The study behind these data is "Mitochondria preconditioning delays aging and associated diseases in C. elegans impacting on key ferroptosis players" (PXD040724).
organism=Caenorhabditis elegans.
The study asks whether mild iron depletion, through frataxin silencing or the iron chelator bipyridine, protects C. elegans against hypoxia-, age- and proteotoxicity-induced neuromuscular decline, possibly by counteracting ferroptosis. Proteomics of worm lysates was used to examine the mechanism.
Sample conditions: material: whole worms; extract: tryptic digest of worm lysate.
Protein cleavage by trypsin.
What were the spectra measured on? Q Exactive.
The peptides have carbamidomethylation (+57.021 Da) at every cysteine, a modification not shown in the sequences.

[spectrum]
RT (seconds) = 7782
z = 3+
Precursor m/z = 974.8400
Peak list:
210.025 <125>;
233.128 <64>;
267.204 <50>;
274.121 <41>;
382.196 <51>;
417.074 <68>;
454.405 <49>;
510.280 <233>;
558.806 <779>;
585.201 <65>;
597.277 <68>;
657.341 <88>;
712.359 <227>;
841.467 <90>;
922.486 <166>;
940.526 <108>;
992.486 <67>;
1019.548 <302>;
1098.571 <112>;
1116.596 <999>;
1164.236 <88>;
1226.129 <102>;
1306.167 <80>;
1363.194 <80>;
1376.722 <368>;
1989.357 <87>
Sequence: VVLCGQIAVYNTDLPYPPPLPEHTTK
Confidence in the match: probable
Modifications: only the fixed ones
Calculated monoisotopic mass: 2921.4997 Da
Precursor mass error: -0.5 ppm
Explained intensity: 79%
Backbone bonds with an ion: 10 of 25
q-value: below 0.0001
Source protein: Prostaglandin reductase 2 (CELE_M106.3, Q0G840)
Location: 278-303
Taxon: Caenorhabditis elegans
Observed mass: 2921.498 Da
Matched peaks: 274.12 internal LC, 510.28 y9(2+), 558.81 y10(2+), 657.34 b6, 712.36 y6, 841.47 b8, 922.49 y8, 940.53 b9, 1019.55 y9, 1116.60 y10, 1226.13 y22(2+), 1306.17 y23(2+), 1376.72 y12